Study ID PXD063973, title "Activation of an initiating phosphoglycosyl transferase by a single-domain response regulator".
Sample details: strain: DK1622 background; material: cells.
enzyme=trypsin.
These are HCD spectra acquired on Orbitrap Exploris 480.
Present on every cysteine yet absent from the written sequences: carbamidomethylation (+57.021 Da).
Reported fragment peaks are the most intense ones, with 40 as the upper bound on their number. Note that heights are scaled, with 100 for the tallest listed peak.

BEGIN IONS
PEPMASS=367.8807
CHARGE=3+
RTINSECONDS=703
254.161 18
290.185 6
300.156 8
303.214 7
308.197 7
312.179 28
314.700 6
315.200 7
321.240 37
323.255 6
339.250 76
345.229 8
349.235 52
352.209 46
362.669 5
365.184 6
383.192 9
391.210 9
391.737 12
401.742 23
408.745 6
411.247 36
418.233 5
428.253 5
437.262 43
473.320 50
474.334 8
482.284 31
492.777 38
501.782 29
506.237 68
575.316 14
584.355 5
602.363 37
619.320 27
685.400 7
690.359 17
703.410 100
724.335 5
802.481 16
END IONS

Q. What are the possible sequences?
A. VEAVTEGIRK
How sure: 0.99
Close rivals: n/a

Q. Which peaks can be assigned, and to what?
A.
303.214  y2+
473.320  y4+
602.363  y5+
703.410  y6+
352.209  y6++
802.481  y7+
401.742  y7++
437.262  y8++
501.782  y9++
300.156  b3+
584.355  y5-H2O+
685.400  y6-H2O+
428.253  y8-H2O++
492.777  y9-H2O++
Probable co-eluting peptide: RYADLAVHR [z=3] - y2+ 312.179, b3+ 391.210, y3+ 411.247, y4+ 482.284, b4+ 506.237, b5+ 619.320, b6+ 690.359